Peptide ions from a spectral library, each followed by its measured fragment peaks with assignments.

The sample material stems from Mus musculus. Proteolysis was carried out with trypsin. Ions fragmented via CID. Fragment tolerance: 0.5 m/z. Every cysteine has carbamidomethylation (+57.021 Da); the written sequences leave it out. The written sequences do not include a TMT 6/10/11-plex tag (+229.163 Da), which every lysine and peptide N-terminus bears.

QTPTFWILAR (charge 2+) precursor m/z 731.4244
{709.5, 1.00}, {1003.6, 0.94} (y8), {722.5, 0.92} (p-H2O++), {1104.7, 0.75} (y9), {696.0, 0.54}
{358.3, 0.39} (b1), {459.3, 0.37} (b2), {990.5, 0.32} (b6), {804.4, 0.27} (b5), {1103.5, 0.26} (b7)
{1304.5, 0.25}, {1307.7, 0.23}, {1287.6, 0.20} (b9), {1306.6, 0.17}, {1305.5, 0.17}
{725.5, 0.16}, {1216.6, 0.15} (b8), {495.7, 0.14}, {1232.7, 0.14}, {330.3, 0.14} (a1)
{415.3, 0.14}, {1303.5, 0.11}, {230.3, 0.10}, {552.3, 0.08}, {713.4, 0.08}
{431.3, 0.08} (a2), {657.3, 0.08} (b4), {658.2, 0.07}, {1060.6, 0.07}, {472.3, 0.07} (y4)
{700.6, 0.07}, {1288.5, 0.06} (b9 isotope), {805.5, 0.05}, {951.2, 0.05}, {708.7, 0.05}
{342.2, 0.05} (y3-NH3), {376.2, 0.05}, {705.0, 0.05}, {481.7, 0.04}, {639.1, 0.04}
{359.3, 0.04}, {1215.4, 0.03}, {719.5, 0.03}, {357.6, 0.03}, {1289.5, 0.03}
{776.4, 0.03} (a5), {455.5, 0.03}, {641.3, 0.03} (y5-NH3), {711.2, 0.03}, {906.6, 0.02} (y7)
{701.6, 0.02}, {247.2, 0.02}, {608.8, 0.02}, {229.2, 0.02} (y2-NH3), {538.3, 0.02} (b3-H2O)
{690.1, 0.02}, {681.5, 0.02}, {818.4, 0.02}, {717.9, 0.02}, {946.4, 0.02}
{712.0, 0.02}, {1087.5, 0.02} (y9-NH3), {707.7, 0.02}, {659.1, 0.02}
Confidence in the match: 0.99

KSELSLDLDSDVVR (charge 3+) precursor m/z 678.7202
{657.7, 1.00}, {616.3, 0.41} (y11++ or b7++), {831.7, 0.40} (b11++), {661.5, 0.30}, {614.6, 0.30}
{741.9, 0.29}, {672.7, 0.28}, {570.3, 0.27}, {730.8, 0.25} (b9++), {643.6, 0.24}
{669.6, 0.21}, {664.2, 0.19}, {730.0, 0.19}, {652.5, 0.17}, {646.6, 0.16}
{670.4, 0.16}, {575.1, 0.15} (y5), {668.5, 0.15}, {803.3, 0.14} (y7 or b3), {667.0, 0.14}
{764.3, 0.12}, {938.9, 0.12}, {787.3, 0.12}, {520.7, 0.12}, {940.6, 0.11}
{502.3, 0.11} (b5++), {373.2, 0.10} (y3), {654.1, 0.10}, {402.4, 0.10} (y7++ or b3++), {939.8, 0.10}
{656.2, 0.10} (b2-H2O), {779.6, 0.10}, {489.3, 0.09}, {565.3, 0.09}, {579.3, 0.09}
{659.2, 0.08}, {486.1, 0.08}, {626.5, 0.08}, {783.1, 0.08}, {736.8, 0.08}
{650.6, 0.08}, {529.5, 0.07}, {773.7, 0.07} (b10++), {490.1, 0.07}, {931.2, 0.07}
{376.2, 0.07}, {671.3, 0.07}, {429.7, 0.07}, {655.3, 0.06}, {629.5, 0.06}
{648.4, 0.06}, {689.9, 0.06}, {930.4, 0.06} (b13++), {742.8, 0.06}, {667.8, 0.06}
{639.8, 0.06}, {716.7, 0.06}, {733.2, 0.06}, {671.9, 0.06}, {665.4, 0.06}
{731.9, 0.05}, {692.7, 0.05}, {653.2, 0.05}, {1063.2, 0.05}
Confidence in the match: 0.95

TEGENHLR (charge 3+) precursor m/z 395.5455
{389.8, 1.00} (p-H2O+++), {559.2, 0.47}, {232.1, 0.35}, {386.8, 0.19}, {270.3, 0.16} (y4++)
{360.6, 0.16}, {384.0, 0.15}, {363.3, 0.13} (y6++), {469.8, 0.11}, {460.3, 0.10} (b2)
{345.2, 0.10}, {646.2, 0.09} (b4), {369.1, 0.09}, {449.3, 0.09} (b6++), {288.2, 0.08} (y2)
{446.2, 0.07}, {425.2, 0.07} (y3), {213.3, 0.06}, {331.5, 0.06}, {248.2, 0.06}
{381.0, 0.06}, {539.2, 0.06} (y4), {517.2, 0.06} (b3), {261.7, 0.06}, {378.0, 0.05}
{435.2, 0.05}, {253.2, 0.05}, {175.2, 0.04} (y1), {374.0, 0.04}, {371.2, 0.04}
{505.5, 0.04}, {426.4, 0.04}, {376.2, 0.04}, {379.9, 0.03}, {365.1, 0.03}
{354.8, 0.03}, {760.3, 0.03} (b5), {375.0, 0.03}, {373.3, 0.03}, {215.1, 0.03}
{378.9, 0.02}, {616.2, 0.02}, {647.2, 0.02} (b4 isotope), {244.1, 0.02}, {357.9, 0.02}
{514.9, 0.02}, {390.8, 0.02}, {444.3, 0.02}, {377.3, 0.02}, {462.2, 0.02}
{558.2, 0.02}, {663.3, 0.02}, {364.4, 0.02}, {522.1, 0.02}, {370.1, 0.02}
{506.5, 0.02}, {289.2, 0.02}, {440.7, 0.02}, {515.9, 0.02}, {634.1, 0.02}
{413.9, 0.01}, {187.0, 0.01}, {158.0, 0.01}, {230.2, 0.01}
Confidence in the match: 0.99

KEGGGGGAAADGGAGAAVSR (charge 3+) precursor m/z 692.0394
{665.5, 1.00} (b11++), {572.5, 0.38} (b9++), {745.1, 0.38} (y9), {537.0, 0.27} (y13++ or b8++), {607.9, 0.25} (b10++)
{686.2, 0.21} (p-H2O+++), {960.5, 0.21}, {746.3, 0.20} (y9 isotope), {959.4, 0.15}, {860.2, 0.13} (y10)
{958.5, 0.11}, {501.4, 0.11} (y12++ or b7++), {522.9, 0.10}, {758.0, 0.09} (b14++), {857.6, 0.09} (b17++)
{931.2, 0.09} (y11), {821.9, 0.07} (b16++), {786.5, 0.07} (b15++), {950.5, 0.07} (b19++), {932.3, 0.07}
{560.2, 0.07} (y6), {861.4, 0.06} (y10 isotope), {722.2, 0.06} (b13++), {358.9, 0.06}, {1002.2, 0.06} (y12)
{558.5, 0.04}, {524.7, 0.04}, {907.2, 0.04}, {722.9, 0.04}, {923.1, 0.04}
{1003.4, 0.04} (y12 isotope), {472.8, 0.03} (b6++), {688.3, 0.03}, {482.0, 0.03}, {344.7, 0.03} (y8++)
{631.2, 0.03} (y7), {444.3, 0.03} (b5++), {593.9, 0.02} (y15++), {432.2, 0.02} (y4), {680.0, 0.02}
{536.2, 0.02}, {656.6, 0.02}, {505.7, 0.02}, {616.4, 0.02}, {415.9, 0.02}
{664.5, 0.02}, {571.6, 0.01}, {1073.2, 0.01}, {1358.4, 0.01}, {743.9, 0.01}
{951.9, 0.01}, {1173.2, 0.01}, {561.2, 0.01} (y6 isotope), {1359.4, 0.01}, {463.1, 0.01}
{487.3, 0.01}, {503.1, 0.01}, {1072.3, 0.01}, {587.3, 0.01}, {808.0, 0.01}
{387.4, 0.01}, {941.5, 0.01}, {548.4, 0.01}
Confidence in the match: 0.99

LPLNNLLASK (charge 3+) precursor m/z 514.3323
{504.4, 1.00} (b7++), {539.9, 0.67} (b8++), {447.9, 0.56} (b6++), {583.3, 0.44} (b9++), {534.2, 0.41} (y3)
{463.2, 0.32} (y2), {508.3, 0.29} (p-H2O+++), {376.3, 0.23} (y1), {647.3, 0.18} (y4), {502.4, 0.11}
{391.2, 0.06} (b5++), {535.3, 0.06}, {781.2, 0.05} (b5), {894.3, 0.05} (b6), {486.0, 0.05}
{464.3, 0.05} (y2 isotope), {433.8, 0.05}, {496.1, 0.04}, {324.3, 0.04} (y4++), {377.3, 0.03} (y1 isotope)
{629.2, 0.03} (y4-H2O), {648.4, 0.02} (y4 isotope), {315.3, 0.02}, {550.6, 0.02}, {450.1, 0.02}
{497.2, 0.02}, {569.1, 0.01}, {782.3, 0.01} (b5 isotope), {533.0, 0.01}, {895.2, 0.01} (b6 isotope)
{574.5, 0.01}, {490.2, 0.01}, {531.3, 0.01}, {630.3, 0.01} (y4-H2O isotope), {457.5, 0.01}
{375.1, 0.01}, {429.0, 0.01}, {462.0, 0.01}, {498.3, 0.01}
Confidence in the match: 0.99